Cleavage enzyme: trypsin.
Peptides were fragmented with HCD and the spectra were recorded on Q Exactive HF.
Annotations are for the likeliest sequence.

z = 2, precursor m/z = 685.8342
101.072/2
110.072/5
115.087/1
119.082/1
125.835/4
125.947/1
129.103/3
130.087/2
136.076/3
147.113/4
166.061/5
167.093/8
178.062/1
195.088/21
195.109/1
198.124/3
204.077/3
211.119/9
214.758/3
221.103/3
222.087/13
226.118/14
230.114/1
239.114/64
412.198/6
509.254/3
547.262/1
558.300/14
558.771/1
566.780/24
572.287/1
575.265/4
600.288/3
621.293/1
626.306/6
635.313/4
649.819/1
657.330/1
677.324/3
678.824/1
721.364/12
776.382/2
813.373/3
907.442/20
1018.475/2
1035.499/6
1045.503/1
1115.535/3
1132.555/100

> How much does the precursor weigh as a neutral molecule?
Taking the proton mass 1.00728 off the m/z and then multiplying by 2 gives 1369.654 Da.

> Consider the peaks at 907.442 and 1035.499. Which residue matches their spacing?
The spacing comes out at 128.057. That corresponds to glutamine (Q), residue mass 128.059.

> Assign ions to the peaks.
mz,ion
558.300,y5
721.364,y6
907.442,y7
1035.499,y8
1132.555,y9
566.780,y9²⁺
635.313,y10²⁺
239.114,b2
813.373,b6
1018.475,y8-NH3
509.254,y8-H2O²⁺
1115.535,y9-NH3
626.306,y10-H2O²⁺
221.103,b2-H2O
211.119,a2
677.324,p-NH3²⁺
198.124,internal-PQ-CO
226.118,internal-PQ
412.198,internal-PQW
575.265,internal-PQWY
101.072,Imm-Q
110.072,Imm-H
136.076,Imm-Y

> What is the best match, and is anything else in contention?
THPQWYPARQS
Match confidence: 99%